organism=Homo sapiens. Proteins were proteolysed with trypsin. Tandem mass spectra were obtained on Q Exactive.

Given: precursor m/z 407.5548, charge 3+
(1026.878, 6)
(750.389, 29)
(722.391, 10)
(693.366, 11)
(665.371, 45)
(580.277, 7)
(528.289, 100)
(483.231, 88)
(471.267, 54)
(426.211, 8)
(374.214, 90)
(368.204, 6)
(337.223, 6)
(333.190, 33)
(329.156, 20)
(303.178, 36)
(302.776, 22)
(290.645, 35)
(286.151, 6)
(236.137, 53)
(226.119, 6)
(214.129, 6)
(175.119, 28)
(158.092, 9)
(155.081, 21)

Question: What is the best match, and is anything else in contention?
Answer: DGRPGPIGPAGAR
ID confidence: confident
Lower-ranked matches: n/a

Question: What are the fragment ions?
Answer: {"y6": 528.29, "y4": 374.21, "b5": 483.23, "y5": 471.27, "y5(2+)": 236.14, "a7": 665.37, "y3": 303.18, "b6(2+)": 290.65, "b8": 750.39, "y1": 175.12, "internal PG": 155.08, "b3": 329.16, "b7": 693.37, "a8": 722.39, "y1-NH3": 158.09, "b4": 426.21, "y3-NH3": 286.15, "internal GPA": 226.12, "internal GRPG": 368.20, "internal GR": 214.13}

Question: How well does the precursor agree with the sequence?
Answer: With a calculated m/z of 407.5547, the error comes to +0.3 ppm.

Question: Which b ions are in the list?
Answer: b3, b4, b5, b6, b7 and b8.

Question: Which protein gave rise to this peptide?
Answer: Collagen alpha-2(I) chain (COL1A2, P08123), residues 474 to 486.

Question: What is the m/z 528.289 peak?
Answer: mz=528.289; ion=y6; description=the last 6 residues (GPAGAR), charge 1+